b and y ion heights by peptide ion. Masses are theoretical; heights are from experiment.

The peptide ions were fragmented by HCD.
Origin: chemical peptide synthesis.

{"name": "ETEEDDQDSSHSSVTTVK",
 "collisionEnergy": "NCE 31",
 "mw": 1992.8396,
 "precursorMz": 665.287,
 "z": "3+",
 "peaks": [[147.113, 21, "y1+"], [231.098, 20, "b2+"], [246.181, 8, "y2+"], [347.229, 6, "y3+"], [429.738, 7, "y8++"], [448.277, 13, "y4+"], [473.254, 4, "y9++"], [516.770, 17, "y10++"], [574.283, 37, "y11++"], [634.377, 8, "y6+"], [638.312, 21, "y12++"], [695.826, 46, "y13++"], [721.409, 15, "y7+"], [753.339, 100, "y14++"], [817.861, 65, "y15++"], [858.468, 11, "y8+"], [882.382, 39, "y16++"], [932.906, 6, "y17++"], [945.500, 8, "y9+"], [1032.532, 7, "y10+"], [1147.559, 8, "y11+"]]}

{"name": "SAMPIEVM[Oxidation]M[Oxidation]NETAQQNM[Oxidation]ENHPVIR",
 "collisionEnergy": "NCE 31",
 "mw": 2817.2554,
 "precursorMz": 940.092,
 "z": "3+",
 "peaks": [[159.076, 15, "b2+"], [175.119, 30, "y1+"], [288.203, 8, "y2+"], [290.117, 7, "b3+"], [387.170, 8, "b4+"], [387.271, 4, "y3+"], [484.324, 100, "y4+"], [563.277, 4, "y9++"], [621.383, 22, "y5+"], [627.306, 5, "y10++"], [629.296, 3, "b6+"], [691.336, 4, "y11++"], [726.854, 5, "y12++"], [735.426, 16, "y6+"], [777.378, 9, "y13++"], [864.469, 11, "y7+"], [898.921, 5, "y15++"], [972.439, 8, "y16++"], [1011.504, 7, "y8+"], [1045.956, 8, "y17++"], [1095.490, 9, "y18++"], [1125.547, 14, "y9+"], [1160.012, 5, "y19++"], [1253.606, 6, "y10+"], [1265.080, 7, "y21++"], [1381.664, 7, "y11+"], [1452.701, 6, "y12+"], [1553.749, 7, "y13+"]]}

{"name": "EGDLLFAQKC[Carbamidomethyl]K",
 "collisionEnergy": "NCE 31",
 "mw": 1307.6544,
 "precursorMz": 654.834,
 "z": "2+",
 "peaks": [[147.113, 26, "y1+"], [187.071, 16, "b2+"], [302.098, 44, "b3+"], [307.143, 29, "y2+"], [415.182, 21, "b4+"], [435.238, 25, "y3+"], [447.747, 6, "y7++"], [504.289, 18, "y8++"], [528.266, 15, "b5+"], [561.802, 6, "y9++"], [563.297, 18, "y4+"], [590.313, 19, "y10++"], [634.334, 52, "y5+"], [675.335, 7, "b6+"], [781.403, 100, "y6+"], [894.487, 41, "y7+"]]}

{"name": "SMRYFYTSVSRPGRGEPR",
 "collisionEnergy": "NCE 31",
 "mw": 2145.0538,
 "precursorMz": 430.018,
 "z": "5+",
 "peaks": [[175.119, 15, "y1+"], [219.080, 1, "b2+"], [269.626, 1, "b4++"], [272.172, 49, "y2+"], [337.853, 3, "y9+++"], [370.876, 6, "y10+++"], [375.181, 15, "b3+"], [384.709, 4, "y7++"], [399.886, 43, "y11+++"], [433.569, 100, "y12+++"], [458.236, 4, "y4+"], [487.923, 54, "y13+++"], [506.276, 5, "y9++"], [536.946, 4, "y14+++"], [538.244, 13, "b4+"], [555.810, 2, "y10++"], [599.326, 6, "y11++"], [614.337, 1, "y5+"], [649.850, 4, "y12++"], [685.313, 21, "b5+"], [848.376, 3, "b6+"]]}

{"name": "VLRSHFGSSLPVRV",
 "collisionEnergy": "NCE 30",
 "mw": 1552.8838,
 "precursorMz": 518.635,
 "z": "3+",
 "peaks": [[118.086, 2, "y1+"], [213.160, 2, "b2+"], [235.658, 14, "y4++"], [274.187, 2, "y2+"], [292.200, 2, "y5++"], [297.180, 23, "b5++"], [369.261, 2, "b3+"], [370.714, 24, "b6++"], [373.256, 3, "y3+"], [399.224, 33, "b7++"], [442.741, 17, "b8++"], [456.293, 2, "b4+"], [470.309, 100, "y4+"], [481.277, 2, "y9++"], [486.257, 26, "b9++"], [542.799, 8, "b10++"], [583.393, 16, "y5+"], [593.352, 63, "b5+"], [670.425, 22, "y6+"], [727.915, 8, "y13++"], [740.420, 3, "b6+"], [757.457, 21, "y7+"], [797.442, 4, "b7+"], [814.478, 45, "y8+"], [961.547, 6, "y9+"], [971.506, 3, "b9+"], [1084.590, 2, "b10+"]]}

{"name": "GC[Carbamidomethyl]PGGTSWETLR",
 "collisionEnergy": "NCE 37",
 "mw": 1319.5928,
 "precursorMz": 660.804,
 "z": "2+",
 "peaks": [[175.119, 20, "y1+"], [218.059, 20, "b2+"], [288.203, 4, "y2+"], [389.251, 16, "y3+"], [518.293, 14, "y4+"], [552.278, 38, "y10++"], [704.373, 21, "y5+"], [791.405, 34, "y6+"], [892.452, 13, "y7+"], [949.474, 37, "y8+"], [1006.495, 95, "y9+"], [1103.548, 100, "y10+"]]}

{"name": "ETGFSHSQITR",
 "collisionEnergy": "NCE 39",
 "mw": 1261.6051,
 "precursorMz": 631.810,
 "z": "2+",
 "peaks": [[175.119, 33, "y1+"], [231.098, 6, "b2+"], [276.167, 17, "y2+"], [288.119, 6, "b3+"], [371.204, 22, "y6++"], [389.251, 12, "y3+"], [414.720, 15, "y7++"], [488.254, 3, "y8++"], [516.765, 10, "y9++"], [517.309, 21, "y4+"], [567.289, 7, "y10++"], [604.341, 100, "y5+"], [741.400, 48, "y6+"], [828.432, 59, "y7+"], [975.501, 8, "y8+"], [1032.522, 26, "y9+"], [1133.570, 3, "y10+"]]}

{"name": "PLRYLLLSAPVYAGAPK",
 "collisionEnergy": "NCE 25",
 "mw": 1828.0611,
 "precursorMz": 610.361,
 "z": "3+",
 "peaks": [[147.113, 1, "y1+"], [211.144, 1, "b2+"], [244.166, 5, "y2+"], [303.666, 1, "y6++"], [315.203, 1, "y3+"], [322.200, 4, "b5++"], [367.245, 1, "b3+"], [372.224, 4, "y4+"], [378.742, 16, "b6++"], [401.727, 100, "y8++"], [435.284, 17, "b7++"], [437.245, 11, "y9++"], [443.261, 5, "y5+"], [478.800, 19, "b8++"], [480.761, 1, "y10++"], [514.319, 9, "b9++"], [530.309, 1, "b4+"], [537.303, 1, "y11++"], [562.845, 2, "b10++"], [606.325, 16, "y6+"], [612.379, 1, "b11++"], [643.393, 4, "b5+"], [693.911, 1, "b12++"], [705.393, 6, "y7+"], [756.477, 17, "b6+"], [802.446, 63, "y8+"], [809.969, 1, "y15++"], [866.511, 1, "y16++"], [869.561, 8, "b7+"], [873.483, 5, "y9+"], [956.593, 6, "b8+"], [960.515, 12, "y10+"], [1027.630, 17, "b9+"], [1073.599, 2, "y11+"], [1186.683, 1, "y12+"], [1223.751, 1, "b11+"]]}